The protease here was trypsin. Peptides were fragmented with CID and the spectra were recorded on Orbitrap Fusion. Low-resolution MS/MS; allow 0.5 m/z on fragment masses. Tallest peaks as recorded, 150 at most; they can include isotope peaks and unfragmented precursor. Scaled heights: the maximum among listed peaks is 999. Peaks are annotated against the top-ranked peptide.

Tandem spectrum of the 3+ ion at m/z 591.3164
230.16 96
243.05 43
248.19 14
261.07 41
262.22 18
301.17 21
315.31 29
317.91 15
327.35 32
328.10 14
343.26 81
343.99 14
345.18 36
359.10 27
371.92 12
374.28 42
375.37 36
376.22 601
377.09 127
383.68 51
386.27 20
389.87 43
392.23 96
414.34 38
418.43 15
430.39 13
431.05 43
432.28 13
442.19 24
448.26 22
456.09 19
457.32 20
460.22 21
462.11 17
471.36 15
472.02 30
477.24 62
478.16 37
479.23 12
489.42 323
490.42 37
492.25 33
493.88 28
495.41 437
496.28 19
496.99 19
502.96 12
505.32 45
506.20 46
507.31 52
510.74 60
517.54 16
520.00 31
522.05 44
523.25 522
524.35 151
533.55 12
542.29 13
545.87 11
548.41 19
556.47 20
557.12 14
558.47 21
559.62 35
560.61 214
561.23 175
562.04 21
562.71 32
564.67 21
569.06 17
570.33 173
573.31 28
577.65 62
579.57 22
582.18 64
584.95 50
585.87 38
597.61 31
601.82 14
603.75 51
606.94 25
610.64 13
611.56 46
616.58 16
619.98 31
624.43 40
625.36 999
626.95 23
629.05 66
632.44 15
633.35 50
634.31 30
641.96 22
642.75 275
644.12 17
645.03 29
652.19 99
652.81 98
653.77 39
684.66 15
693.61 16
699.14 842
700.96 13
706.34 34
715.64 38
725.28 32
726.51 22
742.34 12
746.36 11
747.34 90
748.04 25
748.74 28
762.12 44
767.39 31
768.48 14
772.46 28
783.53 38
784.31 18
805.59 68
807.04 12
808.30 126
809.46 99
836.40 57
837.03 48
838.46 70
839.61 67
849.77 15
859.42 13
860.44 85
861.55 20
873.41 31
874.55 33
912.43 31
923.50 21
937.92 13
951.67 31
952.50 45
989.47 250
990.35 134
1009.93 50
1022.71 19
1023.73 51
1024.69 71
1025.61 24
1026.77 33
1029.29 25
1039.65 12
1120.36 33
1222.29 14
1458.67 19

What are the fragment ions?
376.22 (y1 +K[+229.1629]), 523.25 (y2 +F), 652.19 (y3 +E), 783.53 (y4 +M), 392.23 (y4 2+), 912.43 (y5 +E), 359.10 (b1 +[+229.1629]-E), 747.34 (b4 +PQY), 860.44 (b5 +L), 989.47 (b6 +E), 495.41 (b6 2+), 560.61 (b7 2+ +M), 625.36 (b8 2+ +E), 699.14 (b9 2+ +F), 505.32 (y2-H2O), 377.09 (y1 isotope), 524.35 (y2 isotope), 861.55 (b5 isotope), 990.35 (b6 isotope)

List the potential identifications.
[+229.1629]-EPQYLEMEFK[+229.1629] - secure, 99%

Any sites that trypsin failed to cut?
No, none.

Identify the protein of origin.
Integrator complex subunit 1 (INTS1, Q8N201), residues 525 to 534.

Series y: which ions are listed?
y1, y2, y3, y4 and y5.

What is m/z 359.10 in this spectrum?
The ion observed at m/z 359.10 is b1. It represents the first residue (E), charge 1+.